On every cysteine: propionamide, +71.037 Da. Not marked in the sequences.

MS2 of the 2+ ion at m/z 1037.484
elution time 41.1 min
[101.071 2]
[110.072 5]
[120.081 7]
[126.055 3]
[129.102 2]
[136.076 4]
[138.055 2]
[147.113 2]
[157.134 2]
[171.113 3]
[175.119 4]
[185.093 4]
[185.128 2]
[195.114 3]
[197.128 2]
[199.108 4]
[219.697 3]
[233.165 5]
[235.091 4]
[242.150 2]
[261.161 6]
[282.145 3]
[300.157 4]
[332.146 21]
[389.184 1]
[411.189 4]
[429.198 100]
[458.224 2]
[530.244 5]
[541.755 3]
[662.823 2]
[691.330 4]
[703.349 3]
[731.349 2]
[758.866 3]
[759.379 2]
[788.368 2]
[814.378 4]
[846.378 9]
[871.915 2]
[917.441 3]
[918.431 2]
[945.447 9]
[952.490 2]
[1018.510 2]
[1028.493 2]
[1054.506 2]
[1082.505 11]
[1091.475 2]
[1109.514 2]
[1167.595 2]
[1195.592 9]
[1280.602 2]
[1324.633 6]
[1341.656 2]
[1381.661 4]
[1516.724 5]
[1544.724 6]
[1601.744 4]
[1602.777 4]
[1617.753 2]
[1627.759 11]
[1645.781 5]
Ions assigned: 235.09 = y2+ +SE; 332.15 = y3+ +P; 429.20 = y4+ +P; 530.24 = y5+ +T; 261.16 = b2+ +FL; 731.35 = b6+; 846.38 = b7+ +D; 945.45 = b8+ +V; 1082.51 = b9+ +H; 541.76 = b9++; 1195.59 = b10+ +I; 1324.63 = b11+ +E; 662.82 = b11++; 1381.66 = b12+ +G; 691.33 = b12++; 1544.72 = b13+ +Y; 1645.78 = b14+ +T; 871.92 = b15++ +P; 411.19 = y4-H2O+; 1627.76 = b14-H2O+; 814.38 = b14-H2O++; 233.17 = a2+; 1054.51 = a9+; 1167.60 = a10+; 1516.72 = a13+; 1028.49 = precursor-H2O++; 171.11 = internal TP-CO; 185.09 = internal PS; 195.11 = internal PP; 199.11 = internal TP; 282.15 = internal PPS; 300.16 = internal IEG; 110.07 = imm(H); 120.08 = imm(F); 136.08 = imm(Y)
Proposed sequence: FLFEGHDVHIEGYTPPSE, probability 0.99
Mods: none
Chemical formula: C96H132N22O30
Share of listed intensity explained: 81%
Measured neutral mass: 2072.953 Da

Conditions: The digesting enzyme was trypsin. For these measurements the instrument was Q Exactive.